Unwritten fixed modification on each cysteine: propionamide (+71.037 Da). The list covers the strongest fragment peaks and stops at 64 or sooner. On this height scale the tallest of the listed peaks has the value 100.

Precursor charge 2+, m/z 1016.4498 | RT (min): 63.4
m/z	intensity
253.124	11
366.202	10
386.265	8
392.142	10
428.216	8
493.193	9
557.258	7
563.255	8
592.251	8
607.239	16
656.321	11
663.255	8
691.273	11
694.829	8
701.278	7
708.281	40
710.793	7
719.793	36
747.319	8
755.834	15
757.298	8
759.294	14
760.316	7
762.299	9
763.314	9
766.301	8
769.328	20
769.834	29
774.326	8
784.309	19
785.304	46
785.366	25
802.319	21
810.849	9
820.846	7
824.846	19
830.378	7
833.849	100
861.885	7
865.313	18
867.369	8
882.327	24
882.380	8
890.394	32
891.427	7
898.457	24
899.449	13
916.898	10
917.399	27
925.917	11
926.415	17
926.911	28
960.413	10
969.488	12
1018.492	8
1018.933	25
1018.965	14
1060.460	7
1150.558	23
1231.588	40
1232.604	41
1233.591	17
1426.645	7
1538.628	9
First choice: DEFTNTCPSDKEVEIAY (0.99)
Mods: only the fixed ones
Elemental formula: C87H130N20O34S
Precursor error: +3.5 ppm
Intensity explained: 49%
Backbone bonds with an ion: 10 of 16
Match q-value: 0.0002
From protein: Chloride intracellular channel protein 4 (CLIC4, Q9Y696)
Protein positions: 228-244
Stretches of unproven order: D1-F3, P8-E12
Peak annotations:
366.202	y3
392.142	b3
428.216	internal PSDK
493.193	b4
557.258	internal PSDKE
607.239	b5
656.321	internal PSDKEV
708.281	b6
710.793	b12-H2O²⁺
719.793	b12²⁺
760.316	b13-H2O²⁺
769.328	b13²⁺
769.834	b13²⁺ M+1
824.846	b14-H2O²⁺
833.849	b14²⁺
865.313	b7-NH3
882.327	b7
890.394	b15²⁺
916.898	b16-H2O²⁺
917.399	b16-NH3²⁺
925.917	b16²⁺
926.415	b16²⁺ M+1
926.911	b16²⁺ M+2
1150.558	y10

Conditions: The biological material was derived from Homo sapiens. Sample conditions: material: cerebral cortex; clinical group: Alzheimer disease; extract: sarkosyl-insoluble fraction. Proteins were digested with trypsin. The instrument was timsTOF Pro.